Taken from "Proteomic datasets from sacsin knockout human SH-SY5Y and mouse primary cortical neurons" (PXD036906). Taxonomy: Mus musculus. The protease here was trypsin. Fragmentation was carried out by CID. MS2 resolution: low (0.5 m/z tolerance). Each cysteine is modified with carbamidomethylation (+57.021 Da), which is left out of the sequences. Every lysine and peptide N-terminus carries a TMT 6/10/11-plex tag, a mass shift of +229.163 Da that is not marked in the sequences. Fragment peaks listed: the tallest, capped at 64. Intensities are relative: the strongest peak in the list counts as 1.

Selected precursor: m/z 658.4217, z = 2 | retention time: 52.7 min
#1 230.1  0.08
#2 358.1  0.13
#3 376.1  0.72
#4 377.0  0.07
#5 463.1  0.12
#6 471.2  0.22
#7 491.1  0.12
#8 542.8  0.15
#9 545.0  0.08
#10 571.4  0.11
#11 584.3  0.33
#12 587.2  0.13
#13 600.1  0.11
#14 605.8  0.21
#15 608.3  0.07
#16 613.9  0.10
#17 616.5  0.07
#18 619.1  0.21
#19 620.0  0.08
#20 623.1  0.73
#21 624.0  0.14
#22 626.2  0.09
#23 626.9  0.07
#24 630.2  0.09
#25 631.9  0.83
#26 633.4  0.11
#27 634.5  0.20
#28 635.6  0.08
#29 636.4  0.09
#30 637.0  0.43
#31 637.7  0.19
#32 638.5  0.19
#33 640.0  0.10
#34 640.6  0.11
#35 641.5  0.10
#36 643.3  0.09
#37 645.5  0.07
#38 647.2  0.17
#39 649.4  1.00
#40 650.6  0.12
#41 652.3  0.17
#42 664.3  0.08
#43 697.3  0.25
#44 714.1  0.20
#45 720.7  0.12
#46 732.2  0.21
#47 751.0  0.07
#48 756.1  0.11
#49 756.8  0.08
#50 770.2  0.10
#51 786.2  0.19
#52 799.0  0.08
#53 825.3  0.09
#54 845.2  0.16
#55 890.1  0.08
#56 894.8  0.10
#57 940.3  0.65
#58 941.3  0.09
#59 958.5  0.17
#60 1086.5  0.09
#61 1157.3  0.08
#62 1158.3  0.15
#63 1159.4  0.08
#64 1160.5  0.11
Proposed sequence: GAILLQDK
Est. probability: 0.95
Lower-ranked matches: -
Intensity explained: 39%
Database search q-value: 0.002
Protein: ER degradation-enhancing alpha-mannosidase-like protein 2 (Edem2, Q8BJT9)
Position in protein: 267-274
Taxon: Mus musculus
Marked peaks: y1+ (376.1), y2+ (491.1), y3+ (619.1), y4+ (732.2), y5+ (845.2), y6+ (958.5), b2+ (358.1), b3+ (471.2), b4+ (584.3), b5+ (697.3), b6+ (825.3), b7+ (940.3), p-H2O++ (649.4), y1+ isotope (377.0), y3+ isotope (620.0), b7+ isotope (941.3)